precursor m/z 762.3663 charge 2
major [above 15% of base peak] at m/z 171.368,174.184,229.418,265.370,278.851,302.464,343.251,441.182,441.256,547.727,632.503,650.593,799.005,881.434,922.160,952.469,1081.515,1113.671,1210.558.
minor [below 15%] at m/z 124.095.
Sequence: EALEEASENGSLFK (90%)
Mods: none | Error: +1.9 ppm | Share of listed intensity explained: 38% | Protein: (thale cress) hypothetical protein (At4g37100, A0A178UX01) | Species: Arabidopsis thaliana
Annotation:
| m/z | ion |
|---|---|
| 881.434 | y8 |
| 952.469 | y9 |
| 1081.515 | y10 |
| 1210.558 | y11 |

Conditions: Organism: Arabidopsis thaliana. Recorded for this sample: strain: Col-0; extract: anti-YFP co-immunoprecipitate. The proteins had been digested by trypsin. The data come from Q Exactive. Charge deconvolution was applied to those fragments whose charge was readable.